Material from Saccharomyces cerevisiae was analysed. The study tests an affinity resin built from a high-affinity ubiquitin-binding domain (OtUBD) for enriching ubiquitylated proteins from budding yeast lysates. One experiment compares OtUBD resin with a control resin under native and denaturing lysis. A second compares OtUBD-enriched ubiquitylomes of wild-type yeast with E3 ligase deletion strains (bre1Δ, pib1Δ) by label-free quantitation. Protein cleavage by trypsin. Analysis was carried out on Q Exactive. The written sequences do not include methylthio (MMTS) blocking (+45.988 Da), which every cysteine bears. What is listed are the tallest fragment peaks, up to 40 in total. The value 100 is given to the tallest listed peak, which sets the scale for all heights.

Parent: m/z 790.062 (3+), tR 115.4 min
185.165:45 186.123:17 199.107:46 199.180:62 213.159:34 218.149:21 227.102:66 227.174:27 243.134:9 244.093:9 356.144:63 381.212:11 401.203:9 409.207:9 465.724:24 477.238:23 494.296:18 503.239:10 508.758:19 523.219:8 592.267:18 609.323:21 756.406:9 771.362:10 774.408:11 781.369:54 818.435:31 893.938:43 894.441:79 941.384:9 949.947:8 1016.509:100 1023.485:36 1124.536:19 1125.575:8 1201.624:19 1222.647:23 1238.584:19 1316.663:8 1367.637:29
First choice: ILPEEPSNTADGKPYFDLYAK
Est. probability: 0.99
Modified residues: none
Explained intensity: 49%
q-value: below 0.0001
Precursor neutral mass: 2367.164 Da
Order not fixed by the main ion series: P3-E5, P6-A10, G12-K13, P14-Y15, A20-K21
Ions assigned:
* 199.180 = a2
* 218.149 = y2
* 227.174 = b2
* 244.093 = int ADG
* 356.144 = int PEE
* 381.212 = y3
* 494.296 = y4
* 508.758 = y8++
* 523.219 = int PYFD
* 609.323 = y5
* 756.406 = y6
* 893.938 = y16++
* 894.441 = y16++ 13C
* 949.947 = y17-NH3++
* 1016.509 = y8
* 1201.624 = y10
* 1316.663 = y11